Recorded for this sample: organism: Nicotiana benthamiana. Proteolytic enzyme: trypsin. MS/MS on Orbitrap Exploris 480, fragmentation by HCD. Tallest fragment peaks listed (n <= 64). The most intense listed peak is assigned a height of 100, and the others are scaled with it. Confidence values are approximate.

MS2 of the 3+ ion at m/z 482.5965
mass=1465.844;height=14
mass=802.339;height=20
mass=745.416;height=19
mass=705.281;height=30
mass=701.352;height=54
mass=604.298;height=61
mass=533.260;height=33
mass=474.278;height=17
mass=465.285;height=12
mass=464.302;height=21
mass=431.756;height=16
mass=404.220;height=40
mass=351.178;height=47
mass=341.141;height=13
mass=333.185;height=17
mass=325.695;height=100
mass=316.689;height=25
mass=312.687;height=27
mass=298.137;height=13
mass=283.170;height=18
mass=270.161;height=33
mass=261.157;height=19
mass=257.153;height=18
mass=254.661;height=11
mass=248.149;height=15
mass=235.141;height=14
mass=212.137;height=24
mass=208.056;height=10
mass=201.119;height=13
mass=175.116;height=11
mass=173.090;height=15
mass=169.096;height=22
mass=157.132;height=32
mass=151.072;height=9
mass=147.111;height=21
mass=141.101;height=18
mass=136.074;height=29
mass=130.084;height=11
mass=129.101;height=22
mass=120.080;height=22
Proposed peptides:
- VKLDFAAPAEAGTR [high]
Theoretical neutral mass: 1444.7674 Da | Intensity explained: 33% | Bond coverage: 6 of 13 | Order not shown by the fragments: V1-A7, G12-T13
Fragment matches:
mass=1465.844;height=14 (none)
mass=802.339;height=20 (none)
mass=745.416;height=19 (b7)
mass=705.281;height=30 (none)
mass=701.352;height=54 (y7)
mass=604.298;height=61 (y6)
mass=533.260;height=33 (y5)
mass=474.278;height=17 (none)
mass=465.285;height=12 (none)
mass=464.302;height=21 (none)
mass=431.756;height=16 (none)
mass=404.220;height=40 (y4)
mass=351.178;height=47 (y7^2)
mass=341.141;height=13 (none)
mass=333.185;height=17 (y3)
mass=325.695;height=100 (none)
mass=316.689;height=25 (none)
mass=312.687;height=27 (none)
mass=298.137;height=13 (int. PAE)
mass=283.170;height=18 (none)
mass=270.161;height=33 (none)
mass=261.157;height=19 (none)
mass=257.153;height=18 (none)
mass=254.661;height=11 (none)
mass=248.149;height=15 (none)
mass=235.141;height=14 (none)
mass=212.137;height=24 (none)
mass=208.056;height=10 (none)
mass=201.119;height=13 (none)
mass=175.116;height=11 (y1)
mass=173.090;height=15 (none)
mass=169.096;height=22 (none)
mass=157.132;height=32 (none)
mass=151.072;height=9 (none)
mass=147.111;height=21 (none)
mass=141.101;height=18 (none)
mass=136.074;height=29 (none)
mass=130.084;height=11 (none)
mass=129.101;height=22 (none)
mass=120.080;height=22 (imm(F))